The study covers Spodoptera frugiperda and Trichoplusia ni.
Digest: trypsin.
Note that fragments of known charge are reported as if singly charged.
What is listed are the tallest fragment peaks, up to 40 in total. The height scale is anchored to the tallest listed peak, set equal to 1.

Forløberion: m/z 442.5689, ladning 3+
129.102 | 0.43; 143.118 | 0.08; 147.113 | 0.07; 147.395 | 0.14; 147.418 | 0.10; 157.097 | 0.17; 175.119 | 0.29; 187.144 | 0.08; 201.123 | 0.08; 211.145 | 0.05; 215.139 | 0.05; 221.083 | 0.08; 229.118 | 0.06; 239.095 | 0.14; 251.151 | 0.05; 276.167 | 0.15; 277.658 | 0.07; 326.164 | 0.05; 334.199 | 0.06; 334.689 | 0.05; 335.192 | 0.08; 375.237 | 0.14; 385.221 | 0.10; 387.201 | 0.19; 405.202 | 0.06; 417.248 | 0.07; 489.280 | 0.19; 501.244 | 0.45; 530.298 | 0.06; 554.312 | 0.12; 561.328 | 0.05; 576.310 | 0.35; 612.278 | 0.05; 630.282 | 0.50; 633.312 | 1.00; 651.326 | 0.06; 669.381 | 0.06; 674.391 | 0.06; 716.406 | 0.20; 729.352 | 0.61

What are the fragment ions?
y1 +R = 175.119; y2 +T = 276.167; y3 +V = 375.237; y4 +N = 489.280; y5 +S = 576.310; y9(2+) = 530.298; b5 = 651.326; b5(2+) = 326.164; y7-NH3(2+) = 387.201; b3-H2O = 405.202; b5-H2O = 633.312; internal RLD = 385.221

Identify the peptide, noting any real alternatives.
EHRLDVSNVTR
P(correct): 99%

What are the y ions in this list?
y1, y2, y3, y4, y5 and y9.

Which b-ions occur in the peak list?
b5.